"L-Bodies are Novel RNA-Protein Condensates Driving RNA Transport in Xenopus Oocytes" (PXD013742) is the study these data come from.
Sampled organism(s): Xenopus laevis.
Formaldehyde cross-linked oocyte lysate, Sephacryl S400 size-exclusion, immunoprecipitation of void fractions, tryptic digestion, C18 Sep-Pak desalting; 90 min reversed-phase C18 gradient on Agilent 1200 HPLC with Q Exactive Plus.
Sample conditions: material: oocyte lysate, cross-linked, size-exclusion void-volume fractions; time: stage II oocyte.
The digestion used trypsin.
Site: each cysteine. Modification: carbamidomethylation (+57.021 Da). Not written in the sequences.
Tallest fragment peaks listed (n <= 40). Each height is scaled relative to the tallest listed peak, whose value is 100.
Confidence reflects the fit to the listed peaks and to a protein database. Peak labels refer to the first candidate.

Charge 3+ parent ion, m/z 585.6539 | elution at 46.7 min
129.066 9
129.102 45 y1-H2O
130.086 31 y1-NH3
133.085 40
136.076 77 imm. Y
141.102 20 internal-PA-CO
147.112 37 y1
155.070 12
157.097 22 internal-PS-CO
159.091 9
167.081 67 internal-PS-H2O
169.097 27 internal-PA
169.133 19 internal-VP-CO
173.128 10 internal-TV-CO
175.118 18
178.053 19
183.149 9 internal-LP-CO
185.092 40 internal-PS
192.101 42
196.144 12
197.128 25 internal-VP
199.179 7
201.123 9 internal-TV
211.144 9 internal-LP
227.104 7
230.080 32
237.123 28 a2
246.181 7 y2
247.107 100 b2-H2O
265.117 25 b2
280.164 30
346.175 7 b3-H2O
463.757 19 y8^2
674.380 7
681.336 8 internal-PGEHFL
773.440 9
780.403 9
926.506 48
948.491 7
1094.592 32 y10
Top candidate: YTVPSLPAPGEHFLVK (90%)
Mods: none | Molecular formula: C84H127N19O22 | Mass error: -0.2 ppm | Bond coverage: 5 of 15 | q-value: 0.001 | Residues the ladder does not order: Y1-T2, V3-L6, P7-A8, P9-L14